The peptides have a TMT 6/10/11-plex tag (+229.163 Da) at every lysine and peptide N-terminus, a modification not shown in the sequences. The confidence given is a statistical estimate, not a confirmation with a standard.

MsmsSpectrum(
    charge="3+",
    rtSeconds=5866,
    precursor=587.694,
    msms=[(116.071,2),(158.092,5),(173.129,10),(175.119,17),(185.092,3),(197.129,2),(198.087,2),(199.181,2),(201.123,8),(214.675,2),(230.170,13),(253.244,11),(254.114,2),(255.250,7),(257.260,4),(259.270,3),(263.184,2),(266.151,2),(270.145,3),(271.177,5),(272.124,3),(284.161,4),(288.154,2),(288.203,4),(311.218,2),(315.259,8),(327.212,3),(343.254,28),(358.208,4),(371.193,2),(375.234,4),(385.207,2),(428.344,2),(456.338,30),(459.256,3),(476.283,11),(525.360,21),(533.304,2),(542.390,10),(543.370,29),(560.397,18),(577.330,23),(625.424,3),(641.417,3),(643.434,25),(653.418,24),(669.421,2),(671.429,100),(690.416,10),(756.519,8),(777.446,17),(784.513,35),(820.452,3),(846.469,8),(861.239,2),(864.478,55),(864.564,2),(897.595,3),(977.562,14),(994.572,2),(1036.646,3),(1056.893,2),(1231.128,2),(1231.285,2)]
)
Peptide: LISQIISSLTTSLR
Probability: 99%
Elemental formula: C75[13C]4H142N19[15N]O24 | Calculated monoisotopic mass: 1760.0610 Da | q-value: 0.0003
Marked peaks: 158.092 (y1-NH3), 173.129 (int(IS-CO)), 175.119 (y1), 201.123 (int(IS)), 230.170 (tag ion), 270.145 (int(ISS-H2O)), 271.177 (y2-NH3), 288.154 (int(ISS)), 288.203 (y2), 315.259 (a1), 343.254 (b1), 358.208 (y3-NH3), 375.234 (y3), 428.344 (a2), 456.338 (b2), 459.256 (y4-NH3), 476.283 (y4), 525.360 (b3-H2O), 543.370 (b3), 577.330 (y5), 643.434 (a4), 653.418 (b4-H2O), 671.429 (b4), 690.416 (y6), 756.519 (a5), 777.446 (y7), 784.513 (b5), 846.469 (y8-H2O), 864.478 (y8), 897.595 (b6), 977.562 (y9)

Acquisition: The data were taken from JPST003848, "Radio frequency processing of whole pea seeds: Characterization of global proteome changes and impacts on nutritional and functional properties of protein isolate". The sample is from Lathyrus oleraceus subsp. oleraceus. The sample: material: seed protein isolate. Protease used: trypsin. Instrument = Q Exactive.